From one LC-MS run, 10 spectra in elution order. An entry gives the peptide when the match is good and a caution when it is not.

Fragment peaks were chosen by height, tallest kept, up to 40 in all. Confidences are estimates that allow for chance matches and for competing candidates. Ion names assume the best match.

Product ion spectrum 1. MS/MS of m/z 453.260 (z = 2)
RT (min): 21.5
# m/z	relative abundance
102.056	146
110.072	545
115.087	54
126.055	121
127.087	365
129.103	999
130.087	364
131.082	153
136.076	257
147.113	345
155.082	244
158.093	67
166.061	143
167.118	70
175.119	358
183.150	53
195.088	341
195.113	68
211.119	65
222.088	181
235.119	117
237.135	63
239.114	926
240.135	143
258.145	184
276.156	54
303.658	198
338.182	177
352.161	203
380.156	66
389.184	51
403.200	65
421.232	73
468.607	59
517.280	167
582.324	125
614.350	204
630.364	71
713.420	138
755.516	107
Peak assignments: 129.103 is y1-18; 130.087 is y1-17; 147.113 is y1; 614.350 is y6-64; 258.145 is y2-18; 517.280 is b5; 102.056 is imm E; 713.420 is y7-64; 630.364 is b6; 276.156 is y2
Peptide matches:
1. KVM(+15.99)AAIEK (tentative, 60%)
2. MKEKLEK (speculative, 25%)
More than one sequence is compatible with the scan.
Measured neutral mass: 904.505 Da

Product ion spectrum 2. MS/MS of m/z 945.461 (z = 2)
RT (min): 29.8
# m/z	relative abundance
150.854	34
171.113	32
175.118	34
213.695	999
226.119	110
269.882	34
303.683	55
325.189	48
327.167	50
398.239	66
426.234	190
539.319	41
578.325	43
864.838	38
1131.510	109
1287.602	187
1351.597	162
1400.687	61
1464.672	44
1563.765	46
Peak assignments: 426.234 is b4; 1287.602 is y13-64; 1351.597 is y13; 1131.510 is y11-64; 398.239 is a4; 1400.687 is y14-64; 327.167 is b3; 325.189 is internal PQV; 1563.765 is y15; 1464.672 is y14; 578.325 is b6-18; 539.319 is b5; 175.118 is y1; 171.113 is a2
Peptide matches:
1. TPQVIGVM(+15.99)QSQNSSAGNR (tentative, 60%)
Measured neutral mass: 1888.907 Da

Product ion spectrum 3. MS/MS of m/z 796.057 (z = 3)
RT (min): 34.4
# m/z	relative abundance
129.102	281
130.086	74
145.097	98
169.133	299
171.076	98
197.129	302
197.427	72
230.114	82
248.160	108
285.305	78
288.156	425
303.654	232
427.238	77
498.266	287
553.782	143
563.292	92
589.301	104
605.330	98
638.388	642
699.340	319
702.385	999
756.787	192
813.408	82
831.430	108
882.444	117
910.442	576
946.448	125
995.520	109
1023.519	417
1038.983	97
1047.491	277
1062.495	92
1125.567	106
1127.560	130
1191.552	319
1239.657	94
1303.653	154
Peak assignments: 702.385 is y6; 638.388 is y6-64; 910.442 is b9; 1023.519 is b10; 1191.552 is y11; 699.340 is b6; 129.102 is y1-18; 1047.491 is y9; 553.782 is b11-18^2; 1127.560 is y11-64; 946.448 is y8; 882.444 is a9; 995.520 is a10; 831.430 is y7; 248.160 is y2; 589.301 is b12-18^2; 605.330 is y5; 813.408 is y7-18; 230.114 is internal TAG; 130.086 is y1-17
Peptide matches:
1. LGQERDPGGITAGSTDEPPM(+15.99)LTK (good, 90%)
Explained intensity: 65%; Measured neutral mass: 2385.149 Da; Order not shown by the fragments: L1-D6, P7-G9, T11-A12, G13-S14, P19-L21, T22-K23

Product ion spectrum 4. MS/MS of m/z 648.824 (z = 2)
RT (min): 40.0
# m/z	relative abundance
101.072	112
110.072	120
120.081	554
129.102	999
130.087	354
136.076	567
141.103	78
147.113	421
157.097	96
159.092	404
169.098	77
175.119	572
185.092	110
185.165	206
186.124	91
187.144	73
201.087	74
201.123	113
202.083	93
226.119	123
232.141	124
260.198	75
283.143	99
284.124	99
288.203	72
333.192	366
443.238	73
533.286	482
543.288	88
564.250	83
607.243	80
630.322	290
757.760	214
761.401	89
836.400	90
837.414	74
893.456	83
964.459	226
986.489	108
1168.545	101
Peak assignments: 129.102 is y1-18; 147.113 is y1; 159.092 is imm W; 333.192 is y2; 130.087 is y1-17; 964.459 is b9; 101.072 is imm Q; 1168.545 is y10; 186.124 is b2; 836.400 is b8; 893.456 is y7; 169.098 is b2-17; 443.238 is y3-18
Peptide matches:
1. KGSMTMSIQWK (firm, 99%)
Explained intensity: 42%; Measured neutral mass: 1295.633 Da; Order not shown by the fragments: S3-M4, T5-I8

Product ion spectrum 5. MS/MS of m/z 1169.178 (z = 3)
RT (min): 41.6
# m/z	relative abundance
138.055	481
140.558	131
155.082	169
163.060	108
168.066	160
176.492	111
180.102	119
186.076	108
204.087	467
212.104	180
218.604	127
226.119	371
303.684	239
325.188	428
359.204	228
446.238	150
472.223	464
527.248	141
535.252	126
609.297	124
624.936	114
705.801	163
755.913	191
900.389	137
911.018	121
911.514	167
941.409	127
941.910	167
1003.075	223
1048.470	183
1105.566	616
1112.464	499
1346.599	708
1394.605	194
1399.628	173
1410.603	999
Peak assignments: 1410.603 is y13; 1346.599 is y13-64; 1112.464 is y10; 472.223 is internal PNLM(+15.99); 325.188 is internal PNL; 226.119 is internal GAP; 359.204 is y3; 1048.470 is y10-64; 1399.628 is b15; 941.910 is y17^2 13C; 705.801 is y13^2; 446.238 is y4; 900.389 is y8; 941.409 is y17^2; 609.297 is y5; 180.102 is y3^2
Peptide matches:
1. TEPGIGPEGNMSTGAPQPNLM(+15.99)PSNPDSGM(+15.99)YSPSR (tentative, 60%)
Measured neutral mass: 3504.512 Da

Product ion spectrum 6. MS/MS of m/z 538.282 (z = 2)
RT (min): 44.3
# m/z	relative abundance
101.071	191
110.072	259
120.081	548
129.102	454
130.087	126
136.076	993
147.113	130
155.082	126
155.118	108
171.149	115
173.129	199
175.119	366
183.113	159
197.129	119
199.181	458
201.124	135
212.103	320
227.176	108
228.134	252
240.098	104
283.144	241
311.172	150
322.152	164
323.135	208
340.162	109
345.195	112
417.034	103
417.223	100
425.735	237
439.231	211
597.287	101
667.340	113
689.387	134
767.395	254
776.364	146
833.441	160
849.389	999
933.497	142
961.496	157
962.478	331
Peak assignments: 849.389 is y7; 136.076 is imm Y; 120.081 is imm F; 199.181 is a2; 175.119 is y1; 962.478 is y8; 227.176 is b2
Peptide matches:
1. ILGSYYGFR (good, 90%)
Explained intensity: 40%; Measured neutral mass: 1074.549 Da; Order not shown by the fragments: G3-F8

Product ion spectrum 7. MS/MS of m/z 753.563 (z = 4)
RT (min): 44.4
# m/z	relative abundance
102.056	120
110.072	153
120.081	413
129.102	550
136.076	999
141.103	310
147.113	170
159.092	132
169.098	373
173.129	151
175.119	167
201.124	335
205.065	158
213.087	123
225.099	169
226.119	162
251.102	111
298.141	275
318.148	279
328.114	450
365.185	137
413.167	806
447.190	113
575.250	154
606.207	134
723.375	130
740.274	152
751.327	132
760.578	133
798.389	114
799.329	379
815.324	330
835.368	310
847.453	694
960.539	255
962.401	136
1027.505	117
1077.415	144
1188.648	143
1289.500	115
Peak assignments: 136.076 is imm Y; 413.167 is internal PAED; 129.102 is y1-18; 328.114 is internal DPD; 120.081 is imm F; 799.329 is y7; 835.368 is b7; 298.141 is internal PAE; 147.113 is y1; 575.250 is b5; 1077.415 is y9; 365.185 is y3; 962.401 is y8; 606.207 is internal PDDYD; 102.056 is imm E; 1289.500 is y11; 447.190 is internal GEPY
Peptide matches:
1. MEKGEPYM(+15.99)SIQPAEDPDDYDDGFSMK (good, 90%)
Explained intensity: 53%; Measured neutral mass: 3010.223 Da; Order not shown by the fragments: M1-E5, P6-Y7, M8-D15, P16-D17, D20-F23, S24-M25

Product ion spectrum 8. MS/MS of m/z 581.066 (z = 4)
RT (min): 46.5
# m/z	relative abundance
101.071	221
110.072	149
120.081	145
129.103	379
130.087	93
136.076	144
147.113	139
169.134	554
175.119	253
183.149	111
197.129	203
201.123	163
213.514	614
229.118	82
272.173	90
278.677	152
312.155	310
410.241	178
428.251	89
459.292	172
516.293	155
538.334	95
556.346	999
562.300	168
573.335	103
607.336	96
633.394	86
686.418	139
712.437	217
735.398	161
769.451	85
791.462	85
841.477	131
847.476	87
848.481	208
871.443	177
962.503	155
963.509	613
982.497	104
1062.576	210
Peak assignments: 556.346 is y5; 129.103 is y1-18; 101.071 is imm Q; 712.437 is y7; 410.241 is internal PPSK; 459.292 is y4; 278.677 is y5^2; 147.113 is y1; 841.477 is y8; 538.334 is y5-18; 130.087 is y1-17
Peptide matches:
1. GSQIGREPIGLSGDLEGVPPSKK (good, 90%)
Explained intensity: 33%; Measured neutral mass: 2320.235 Da; Order not shown by the fragments: G1-L15, G17-V18, P20-K22

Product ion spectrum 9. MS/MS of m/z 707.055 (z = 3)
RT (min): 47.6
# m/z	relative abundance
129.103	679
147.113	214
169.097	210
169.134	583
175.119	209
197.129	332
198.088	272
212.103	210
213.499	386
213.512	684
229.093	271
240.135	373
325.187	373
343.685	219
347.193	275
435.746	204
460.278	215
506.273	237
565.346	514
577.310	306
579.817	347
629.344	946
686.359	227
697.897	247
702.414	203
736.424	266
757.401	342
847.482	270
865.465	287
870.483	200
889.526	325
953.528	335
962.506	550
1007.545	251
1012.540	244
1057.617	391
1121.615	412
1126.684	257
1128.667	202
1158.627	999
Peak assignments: 629.344 is y5; 565.346 is y5-64; 1121.615 is y10; 1057.617 is y10-64; 757.401 is y6; 953.528 is y8; 889.526 is y8-64; 175.119 is y1
Peptide matches:
1. AGPPVPASHIAPAPVQPPM(+15.99)IR (good, 90%)
Explained intensity: 25%; Measured neutral mass: 2118.143 Da; Order not shown by the fragments: A1-A11, P12-A13, P14-V15, P17-I20

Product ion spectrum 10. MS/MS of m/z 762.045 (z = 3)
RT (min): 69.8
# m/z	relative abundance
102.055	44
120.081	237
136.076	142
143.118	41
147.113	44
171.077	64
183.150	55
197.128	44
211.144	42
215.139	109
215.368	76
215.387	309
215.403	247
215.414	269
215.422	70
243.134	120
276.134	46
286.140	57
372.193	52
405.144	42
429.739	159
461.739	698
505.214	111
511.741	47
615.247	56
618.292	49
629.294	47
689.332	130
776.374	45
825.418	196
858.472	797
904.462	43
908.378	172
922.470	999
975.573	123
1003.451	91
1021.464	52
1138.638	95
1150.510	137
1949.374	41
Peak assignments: 922.470 is y8; 858.472 is y8-64; 461.739 is y8^2; 120.081 is imm F; 825.418 is y7; 908.378 is b7; 429.739 is y8-64^2; 136.076 is imm Y; 1150.510 is b9; 689.332 is internal PPYM(+15.99)IA; 243.134 is b2; 505.214 is internal PPYM(+15.99); 215.139 is a2; 1003.451 is b8-18; 1021.464 is b8; 372.193 is b3-18; 618.292 is internal PPYM(+15.99)I; 629.294 is b5-18; 276.134 is internal FQ; 102.055 is a1; 197.128 is internal VP; 147.113 is y1; 904.462 is y8-18; 405.144 is internal QEM(+15.99)
Peptide matches:
1. ELFQEM(+15.99)NIELVPPYM(+15.99)IASK (good, 90%)
Explained intensity: 74%; Measured neutral mass: 2283.113 Da; Order not shown by the fragments: E1-L2, F3-N7, L10-V11, P13-S18

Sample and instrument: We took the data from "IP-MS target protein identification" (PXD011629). Sample details: material: SDS-PAGE gel band of immunoprecipitate; treatment: immunoprecipitation with monoclonal antibody; extract: antibody pull-down, in-gel digest. Proteins were subjected to digestion with trypsin. MS/MS fragmentation: HCD.